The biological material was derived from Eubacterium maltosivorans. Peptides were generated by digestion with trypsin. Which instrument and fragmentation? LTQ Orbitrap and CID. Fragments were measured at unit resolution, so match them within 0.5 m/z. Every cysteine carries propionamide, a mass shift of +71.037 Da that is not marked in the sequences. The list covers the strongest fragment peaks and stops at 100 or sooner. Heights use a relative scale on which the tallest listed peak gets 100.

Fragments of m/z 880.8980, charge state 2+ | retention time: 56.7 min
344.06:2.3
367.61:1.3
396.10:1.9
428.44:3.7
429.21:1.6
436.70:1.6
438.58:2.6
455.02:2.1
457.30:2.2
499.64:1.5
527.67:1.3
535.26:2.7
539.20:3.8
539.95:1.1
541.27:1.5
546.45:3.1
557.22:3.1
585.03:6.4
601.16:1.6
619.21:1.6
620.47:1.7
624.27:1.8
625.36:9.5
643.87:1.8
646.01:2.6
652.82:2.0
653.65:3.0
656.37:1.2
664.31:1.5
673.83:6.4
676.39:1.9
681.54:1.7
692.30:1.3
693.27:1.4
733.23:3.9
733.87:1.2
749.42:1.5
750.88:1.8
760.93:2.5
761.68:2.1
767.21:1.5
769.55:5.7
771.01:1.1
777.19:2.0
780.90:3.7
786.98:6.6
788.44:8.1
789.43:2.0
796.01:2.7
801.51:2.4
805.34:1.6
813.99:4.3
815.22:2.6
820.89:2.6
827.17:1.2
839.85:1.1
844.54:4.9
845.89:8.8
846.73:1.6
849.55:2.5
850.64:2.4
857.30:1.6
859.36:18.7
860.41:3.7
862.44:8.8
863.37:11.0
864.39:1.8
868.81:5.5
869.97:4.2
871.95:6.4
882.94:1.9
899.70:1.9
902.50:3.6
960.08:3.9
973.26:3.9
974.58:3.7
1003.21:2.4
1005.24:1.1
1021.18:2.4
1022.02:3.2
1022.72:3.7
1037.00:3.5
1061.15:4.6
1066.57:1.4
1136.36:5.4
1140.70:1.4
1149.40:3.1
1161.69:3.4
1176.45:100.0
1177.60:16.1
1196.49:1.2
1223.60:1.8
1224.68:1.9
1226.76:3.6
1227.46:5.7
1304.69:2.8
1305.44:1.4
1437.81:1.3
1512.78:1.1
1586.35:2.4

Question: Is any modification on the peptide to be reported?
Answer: Yes, it bears oxidation on M13.

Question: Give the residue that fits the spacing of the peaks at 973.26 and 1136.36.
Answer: The separation is 163.10, consistent with tyrosine (Y) at residue mass 163.06.

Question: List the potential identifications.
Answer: LDDLQPGYAYSTM(+15.99)DR
Est. probability: 0.99

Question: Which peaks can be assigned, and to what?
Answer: {"b3": 344.06, "b4": 457.30, "a5": 557.22, "y5": 625.36, "y6": 788.44, "y6 isotope": 789.43, "y7": 859.36, "y7 isotope": 860.41, "precursor-H2O 2+": 871.95, "b8": 902.50, "b9": 973.26, "b10": 1136.36, "y10": 1176.45, "y10 isotope": 1177.60, "y11": 1304.69}

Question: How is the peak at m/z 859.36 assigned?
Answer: Peak m/z 859.36 -> y7: the last 7 residues (AYSTMDR), charge 1+.